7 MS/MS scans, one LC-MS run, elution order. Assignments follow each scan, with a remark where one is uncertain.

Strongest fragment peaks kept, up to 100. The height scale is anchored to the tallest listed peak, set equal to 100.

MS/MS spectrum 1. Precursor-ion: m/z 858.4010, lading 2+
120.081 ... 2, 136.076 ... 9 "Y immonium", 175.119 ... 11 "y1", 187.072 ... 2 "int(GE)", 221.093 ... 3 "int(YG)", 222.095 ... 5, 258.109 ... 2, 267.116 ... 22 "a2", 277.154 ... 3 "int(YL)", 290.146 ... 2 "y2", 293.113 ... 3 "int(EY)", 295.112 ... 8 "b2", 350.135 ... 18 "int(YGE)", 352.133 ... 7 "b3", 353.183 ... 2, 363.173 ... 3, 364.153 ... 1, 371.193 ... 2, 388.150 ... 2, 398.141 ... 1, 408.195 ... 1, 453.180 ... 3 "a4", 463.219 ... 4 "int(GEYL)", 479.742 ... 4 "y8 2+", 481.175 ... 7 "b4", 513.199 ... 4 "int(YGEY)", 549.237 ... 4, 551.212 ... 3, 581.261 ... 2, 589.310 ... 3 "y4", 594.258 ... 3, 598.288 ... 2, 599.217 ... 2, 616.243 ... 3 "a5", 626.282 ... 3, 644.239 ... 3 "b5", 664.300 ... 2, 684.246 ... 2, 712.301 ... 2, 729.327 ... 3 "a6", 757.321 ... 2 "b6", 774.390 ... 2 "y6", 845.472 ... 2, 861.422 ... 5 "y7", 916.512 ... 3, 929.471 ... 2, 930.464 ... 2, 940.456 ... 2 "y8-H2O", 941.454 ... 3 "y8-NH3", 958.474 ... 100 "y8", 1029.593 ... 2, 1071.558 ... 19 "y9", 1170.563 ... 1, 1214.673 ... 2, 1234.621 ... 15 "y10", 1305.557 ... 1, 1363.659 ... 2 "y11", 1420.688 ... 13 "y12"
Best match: MYGEYLPSGQWIDR via the M+1 peak - 99%
Bonds covered: 10 of 13
Protein: L-amino acid dehydrogenase (slr0782, Q55629)
Order taken from the database: M1-Y2, G9-Q10, W11-I12

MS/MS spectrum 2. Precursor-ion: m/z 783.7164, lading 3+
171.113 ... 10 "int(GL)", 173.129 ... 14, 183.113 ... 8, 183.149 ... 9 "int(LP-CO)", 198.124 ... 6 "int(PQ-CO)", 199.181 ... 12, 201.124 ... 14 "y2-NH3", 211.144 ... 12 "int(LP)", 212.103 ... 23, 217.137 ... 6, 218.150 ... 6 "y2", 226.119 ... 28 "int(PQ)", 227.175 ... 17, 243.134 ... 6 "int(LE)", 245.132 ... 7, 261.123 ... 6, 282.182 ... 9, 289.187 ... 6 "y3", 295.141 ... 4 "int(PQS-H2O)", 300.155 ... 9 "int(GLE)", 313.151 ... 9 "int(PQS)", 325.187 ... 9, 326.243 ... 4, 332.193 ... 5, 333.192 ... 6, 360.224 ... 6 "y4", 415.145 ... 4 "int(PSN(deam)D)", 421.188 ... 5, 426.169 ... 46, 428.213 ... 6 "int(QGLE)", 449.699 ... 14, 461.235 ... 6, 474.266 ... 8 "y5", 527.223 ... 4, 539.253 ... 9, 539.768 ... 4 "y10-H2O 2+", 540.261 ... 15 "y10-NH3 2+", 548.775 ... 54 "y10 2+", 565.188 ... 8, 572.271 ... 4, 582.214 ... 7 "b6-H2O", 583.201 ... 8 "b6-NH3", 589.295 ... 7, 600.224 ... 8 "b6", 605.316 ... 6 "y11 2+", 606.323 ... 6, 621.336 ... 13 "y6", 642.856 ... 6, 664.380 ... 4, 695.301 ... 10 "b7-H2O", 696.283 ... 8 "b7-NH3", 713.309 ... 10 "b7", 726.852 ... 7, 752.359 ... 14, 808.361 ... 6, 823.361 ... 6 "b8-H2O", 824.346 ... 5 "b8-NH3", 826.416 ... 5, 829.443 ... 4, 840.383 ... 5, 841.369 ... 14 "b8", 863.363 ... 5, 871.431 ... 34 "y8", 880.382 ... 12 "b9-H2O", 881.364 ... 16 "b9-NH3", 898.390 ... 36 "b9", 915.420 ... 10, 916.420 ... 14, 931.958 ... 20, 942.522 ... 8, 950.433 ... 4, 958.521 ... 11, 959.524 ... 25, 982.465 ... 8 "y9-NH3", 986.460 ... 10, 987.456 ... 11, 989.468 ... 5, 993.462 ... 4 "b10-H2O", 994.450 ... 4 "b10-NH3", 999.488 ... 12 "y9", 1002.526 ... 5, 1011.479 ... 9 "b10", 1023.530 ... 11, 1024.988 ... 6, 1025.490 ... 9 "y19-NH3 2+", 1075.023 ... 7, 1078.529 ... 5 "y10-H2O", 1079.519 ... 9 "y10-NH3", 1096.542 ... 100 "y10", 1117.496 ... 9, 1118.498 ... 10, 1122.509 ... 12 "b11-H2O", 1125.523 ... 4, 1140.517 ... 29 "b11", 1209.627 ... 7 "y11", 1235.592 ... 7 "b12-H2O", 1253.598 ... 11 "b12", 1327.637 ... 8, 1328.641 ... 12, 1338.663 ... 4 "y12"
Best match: QGPSN(deam)DIQGLELPQSYFNAAAK - 90%
Precursor mass error: -0.5 ppm
Bonds covered: 14 of 21
Protein: Phycobiliprotein ApcE (apcE, Q55544)
Order taken from the database: Q1-D6, S15-Y16, A21-K22

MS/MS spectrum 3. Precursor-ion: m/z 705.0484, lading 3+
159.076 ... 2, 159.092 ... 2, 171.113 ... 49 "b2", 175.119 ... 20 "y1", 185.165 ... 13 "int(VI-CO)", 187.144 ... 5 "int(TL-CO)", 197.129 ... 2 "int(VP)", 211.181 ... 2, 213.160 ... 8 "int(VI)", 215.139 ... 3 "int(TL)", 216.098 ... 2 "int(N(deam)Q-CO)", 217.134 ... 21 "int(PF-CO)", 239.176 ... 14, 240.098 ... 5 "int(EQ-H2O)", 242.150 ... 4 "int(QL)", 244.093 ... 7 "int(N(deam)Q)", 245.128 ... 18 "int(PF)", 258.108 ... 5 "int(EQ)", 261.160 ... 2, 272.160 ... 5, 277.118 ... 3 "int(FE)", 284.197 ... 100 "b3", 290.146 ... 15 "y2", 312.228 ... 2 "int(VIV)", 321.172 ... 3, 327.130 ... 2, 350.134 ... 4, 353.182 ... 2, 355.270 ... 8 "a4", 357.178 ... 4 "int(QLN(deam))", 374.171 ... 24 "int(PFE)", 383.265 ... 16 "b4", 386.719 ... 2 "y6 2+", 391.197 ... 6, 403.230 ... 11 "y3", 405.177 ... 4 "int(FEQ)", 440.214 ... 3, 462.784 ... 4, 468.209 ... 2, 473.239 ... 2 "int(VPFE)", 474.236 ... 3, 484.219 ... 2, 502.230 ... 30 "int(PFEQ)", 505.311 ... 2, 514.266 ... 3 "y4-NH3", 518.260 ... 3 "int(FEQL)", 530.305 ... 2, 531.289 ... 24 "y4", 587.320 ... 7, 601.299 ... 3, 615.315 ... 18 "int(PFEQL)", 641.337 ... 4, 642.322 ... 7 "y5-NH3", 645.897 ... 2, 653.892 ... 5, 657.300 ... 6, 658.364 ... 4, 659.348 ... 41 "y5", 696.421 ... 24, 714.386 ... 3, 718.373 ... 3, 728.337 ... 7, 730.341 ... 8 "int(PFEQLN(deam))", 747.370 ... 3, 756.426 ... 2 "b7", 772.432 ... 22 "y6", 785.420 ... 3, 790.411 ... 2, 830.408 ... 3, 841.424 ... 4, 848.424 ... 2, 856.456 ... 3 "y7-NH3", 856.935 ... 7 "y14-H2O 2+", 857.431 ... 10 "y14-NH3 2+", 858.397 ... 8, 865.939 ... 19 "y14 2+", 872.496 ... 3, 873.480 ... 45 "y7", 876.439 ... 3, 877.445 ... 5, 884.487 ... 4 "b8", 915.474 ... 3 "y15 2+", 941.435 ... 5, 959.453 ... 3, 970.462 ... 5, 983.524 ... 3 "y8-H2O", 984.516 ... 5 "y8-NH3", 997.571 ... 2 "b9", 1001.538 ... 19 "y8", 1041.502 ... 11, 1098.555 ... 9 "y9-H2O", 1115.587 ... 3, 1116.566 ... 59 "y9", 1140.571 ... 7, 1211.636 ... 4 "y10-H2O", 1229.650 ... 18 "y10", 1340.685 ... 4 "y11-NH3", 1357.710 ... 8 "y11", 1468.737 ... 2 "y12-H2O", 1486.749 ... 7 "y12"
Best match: AVIVPFEQLN(deam)QTLQQIN(deam)R - 99%
Precursor mass error: +0.9 ppm
Bonds covered: 15 of 17
Protein: Phycobilisome 32.1 kDa linker polypeptide, phycocyanin-associated, rod 1 (cpcC1, P73203)
Order taken from the database: A1-V2, P5-F6

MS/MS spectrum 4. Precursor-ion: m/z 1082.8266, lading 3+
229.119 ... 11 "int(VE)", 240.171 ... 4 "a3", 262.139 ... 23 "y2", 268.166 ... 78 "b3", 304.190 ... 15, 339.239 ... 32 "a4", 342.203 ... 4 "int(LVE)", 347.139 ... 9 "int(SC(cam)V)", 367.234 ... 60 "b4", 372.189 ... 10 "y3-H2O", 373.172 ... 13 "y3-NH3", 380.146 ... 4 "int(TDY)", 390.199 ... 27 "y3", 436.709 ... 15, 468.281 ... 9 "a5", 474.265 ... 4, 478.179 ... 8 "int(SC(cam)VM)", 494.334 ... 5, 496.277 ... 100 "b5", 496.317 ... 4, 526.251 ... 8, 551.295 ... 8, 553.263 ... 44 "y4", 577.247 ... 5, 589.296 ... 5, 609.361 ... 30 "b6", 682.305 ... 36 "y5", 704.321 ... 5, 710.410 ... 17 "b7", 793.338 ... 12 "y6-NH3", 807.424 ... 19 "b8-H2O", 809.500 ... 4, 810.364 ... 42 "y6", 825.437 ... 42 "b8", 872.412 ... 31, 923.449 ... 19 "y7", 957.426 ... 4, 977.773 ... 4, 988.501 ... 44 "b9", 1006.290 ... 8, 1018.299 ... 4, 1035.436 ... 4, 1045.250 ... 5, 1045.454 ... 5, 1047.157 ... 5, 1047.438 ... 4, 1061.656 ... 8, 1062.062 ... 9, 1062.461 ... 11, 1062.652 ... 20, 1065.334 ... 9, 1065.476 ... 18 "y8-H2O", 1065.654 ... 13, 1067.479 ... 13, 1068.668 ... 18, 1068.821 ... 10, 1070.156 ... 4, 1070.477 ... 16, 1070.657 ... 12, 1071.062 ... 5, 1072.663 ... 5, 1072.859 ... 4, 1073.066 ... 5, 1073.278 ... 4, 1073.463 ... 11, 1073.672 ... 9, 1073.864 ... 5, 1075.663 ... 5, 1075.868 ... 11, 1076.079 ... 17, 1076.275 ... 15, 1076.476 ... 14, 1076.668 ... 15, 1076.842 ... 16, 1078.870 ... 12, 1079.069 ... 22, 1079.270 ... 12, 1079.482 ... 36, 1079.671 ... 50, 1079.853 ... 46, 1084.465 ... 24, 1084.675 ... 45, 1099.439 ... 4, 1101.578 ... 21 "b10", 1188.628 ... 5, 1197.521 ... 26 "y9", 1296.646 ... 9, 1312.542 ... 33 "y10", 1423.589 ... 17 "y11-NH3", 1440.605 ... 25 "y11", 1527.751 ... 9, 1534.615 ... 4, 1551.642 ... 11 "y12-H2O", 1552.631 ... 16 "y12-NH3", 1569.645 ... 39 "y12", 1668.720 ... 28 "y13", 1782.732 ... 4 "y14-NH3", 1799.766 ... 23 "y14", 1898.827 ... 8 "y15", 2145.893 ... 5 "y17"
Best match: (+26)-AGLVEITDYLSC(cam)VMVEQDNC(cam)IQEYQDK - 90%
Precursor mass error: +0.4 ppm
Bonds covered: 21 of 26
Protein: Sll1835 protein (sll1835, P73111)
Order taken from the database: A1-L3, S11-C12, N19-C20, D26-K27

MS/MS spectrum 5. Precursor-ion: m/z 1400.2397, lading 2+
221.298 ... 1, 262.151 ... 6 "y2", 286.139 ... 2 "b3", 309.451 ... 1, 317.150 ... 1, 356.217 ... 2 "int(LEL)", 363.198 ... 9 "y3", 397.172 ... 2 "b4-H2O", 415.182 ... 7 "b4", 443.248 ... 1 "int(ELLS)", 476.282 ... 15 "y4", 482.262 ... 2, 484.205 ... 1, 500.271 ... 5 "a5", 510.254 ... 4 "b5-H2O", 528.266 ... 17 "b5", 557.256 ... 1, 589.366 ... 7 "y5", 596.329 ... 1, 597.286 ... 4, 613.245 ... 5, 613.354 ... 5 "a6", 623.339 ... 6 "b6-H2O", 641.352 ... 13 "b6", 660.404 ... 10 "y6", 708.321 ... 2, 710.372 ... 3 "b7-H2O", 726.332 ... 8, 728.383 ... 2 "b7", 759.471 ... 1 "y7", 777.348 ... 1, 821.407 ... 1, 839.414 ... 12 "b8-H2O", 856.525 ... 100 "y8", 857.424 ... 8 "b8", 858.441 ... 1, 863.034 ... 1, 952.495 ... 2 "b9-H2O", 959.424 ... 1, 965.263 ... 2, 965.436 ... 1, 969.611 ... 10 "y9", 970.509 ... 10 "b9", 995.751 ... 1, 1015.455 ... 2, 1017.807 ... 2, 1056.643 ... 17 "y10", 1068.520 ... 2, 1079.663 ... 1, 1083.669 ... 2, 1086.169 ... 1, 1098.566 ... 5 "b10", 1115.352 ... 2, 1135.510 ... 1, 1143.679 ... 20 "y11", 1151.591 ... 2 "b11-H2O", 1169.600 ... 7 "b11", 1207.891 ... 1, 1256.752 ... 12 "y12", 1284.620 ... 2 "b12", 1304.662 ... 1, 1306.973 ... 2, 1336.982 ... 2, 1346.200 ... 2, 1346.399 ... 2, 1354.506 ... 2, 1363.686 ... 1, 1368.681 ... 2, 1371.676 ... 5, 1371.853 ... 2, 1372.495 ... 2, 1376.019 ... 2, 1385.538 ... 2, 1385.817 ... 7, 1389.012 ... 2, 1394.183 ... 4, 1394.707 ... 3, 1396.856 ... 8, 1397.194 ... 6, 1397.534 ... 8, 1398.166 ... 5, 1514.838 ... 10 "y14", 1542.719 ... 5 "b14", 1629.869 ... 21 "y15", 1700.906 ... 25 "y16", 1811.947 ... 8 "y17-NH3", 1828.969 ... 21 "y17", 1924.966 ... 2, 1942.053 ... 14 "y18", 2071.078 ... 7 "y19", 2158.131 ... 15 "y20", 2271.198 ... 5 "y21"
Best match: N(deam)GLELLSELQADEELSSIPVALLTSR via the M+1 peak - 90%
Bonds covered: 21 of 25
Protein: histidine kinase (slr0322, Q55527)
Order taken from the database: N1-L3, S25-R26

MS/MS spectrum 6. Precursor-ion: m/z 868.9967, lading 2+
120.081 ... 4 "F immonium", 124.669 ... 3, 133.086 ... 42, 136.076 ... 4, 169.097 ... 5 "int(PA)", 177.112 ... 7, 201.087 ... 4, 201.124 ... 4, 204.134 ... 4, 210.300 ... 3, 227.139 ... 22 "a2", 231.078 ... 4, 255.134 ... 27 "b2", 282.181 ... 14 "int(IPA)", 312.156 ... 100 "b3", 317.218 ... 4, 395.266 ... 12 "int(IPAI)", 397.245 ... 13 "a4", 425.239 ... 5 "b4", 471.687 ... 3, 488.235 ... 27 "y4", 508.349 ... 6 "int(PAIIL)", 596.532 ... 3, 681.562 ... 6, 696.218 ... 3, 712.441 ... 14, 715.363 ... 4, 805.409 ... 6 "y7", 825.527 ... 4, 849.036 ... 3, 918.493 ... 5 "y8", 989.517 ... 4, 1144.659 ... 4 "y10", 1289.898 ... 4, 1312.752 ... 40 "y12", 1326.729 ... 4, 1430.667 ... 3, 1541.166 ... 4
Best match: (+26)-DLGIPAIILFGIPEDK - 35%

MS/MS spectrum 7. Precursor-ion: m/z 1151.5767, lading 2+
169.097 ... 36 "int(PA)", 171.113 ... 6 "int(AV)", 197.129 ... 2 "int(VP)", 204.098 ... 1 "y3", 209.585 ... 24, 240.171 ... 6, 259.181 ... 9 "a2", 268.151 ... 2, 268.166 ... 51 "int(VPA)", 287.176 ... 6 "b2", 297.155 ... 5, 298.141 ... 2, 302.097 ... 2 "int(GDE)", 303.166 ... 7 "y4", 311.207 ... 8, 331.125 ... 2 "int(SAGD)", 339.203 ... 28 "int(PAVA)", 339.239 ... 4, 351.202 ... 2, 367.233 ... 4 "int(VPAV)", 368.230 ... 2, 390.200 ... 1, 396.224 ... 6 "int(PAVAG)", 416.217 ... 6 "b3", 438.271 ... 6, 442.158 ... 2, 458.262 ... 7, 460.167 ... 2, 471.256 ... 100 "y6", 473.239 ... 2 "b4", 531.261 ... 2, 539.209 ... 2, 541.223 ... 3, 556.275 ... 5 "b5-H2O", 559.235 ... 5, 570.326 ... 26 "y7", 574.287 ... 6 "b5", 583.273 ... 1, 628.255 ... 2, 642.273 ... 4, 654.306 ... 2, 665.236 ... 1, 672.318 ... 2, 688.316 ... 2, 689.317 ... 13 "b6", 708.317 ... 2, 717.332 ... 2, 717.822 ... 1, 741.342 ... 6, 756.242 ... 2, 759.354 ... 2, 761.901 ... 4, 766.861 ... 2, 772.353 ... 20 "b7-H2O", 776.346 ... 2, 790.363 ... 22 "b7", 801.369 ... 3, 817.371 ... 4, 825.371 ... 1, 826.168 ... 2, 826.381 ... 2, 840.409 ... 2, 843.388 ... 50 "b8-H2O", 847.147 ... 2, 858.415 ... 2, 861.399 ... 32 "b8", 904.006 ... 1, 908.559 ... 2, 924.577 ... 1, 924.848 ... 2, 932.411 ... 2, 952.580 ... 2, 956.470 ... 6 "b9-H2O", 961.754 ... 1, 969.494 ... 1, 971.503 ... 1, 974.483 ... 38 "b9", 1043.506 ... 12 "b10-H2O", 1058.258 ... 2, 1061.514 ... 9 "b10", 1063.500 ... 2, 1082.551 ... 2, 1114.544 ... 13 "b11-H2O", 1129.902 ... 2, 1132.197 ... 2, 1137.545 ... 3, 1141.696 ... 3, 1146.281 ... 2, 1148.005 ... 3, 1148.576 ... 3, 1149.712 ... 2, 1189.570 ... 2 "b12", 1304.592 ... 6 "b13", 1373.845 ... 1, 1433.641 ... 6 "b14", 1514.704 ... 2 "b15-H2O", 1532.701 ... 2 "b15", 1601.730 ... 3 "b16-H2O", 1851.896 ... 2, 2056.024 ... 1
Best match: (+26)-FLEGTDTALSAGDEVSIVPAVAGG - 90%
Precursor mass error: +0.5 ppm
Bonds covered: 17 of 23
Protein: Putative sulfur carrier protein slr0821 (slr0821, P74060)
Order taken from the database: F1-L2, A11-G12, S16-I17, P19-A20, A22-G24

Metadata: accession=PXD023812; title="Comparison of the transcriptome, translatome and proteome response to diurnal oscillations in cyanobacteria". Organism of origin: Synechocystis sp. PCC 6803 substr. GT-I. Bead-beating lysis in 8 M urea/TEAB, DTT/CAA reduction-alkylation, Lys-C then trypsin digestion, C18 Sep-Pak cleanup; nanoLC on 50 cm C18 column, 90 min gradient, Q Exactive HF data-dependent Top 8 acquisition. Sample conditions: strain: PCC 6803 substrain GT-I; material: cells; medium: BG-11; setting: turbidostat photobioreactor, artificial day-night light regime, 7% CO2. The proteins underwent trypsin digestion. These are HCD spectra acquired on Q Exactive HF.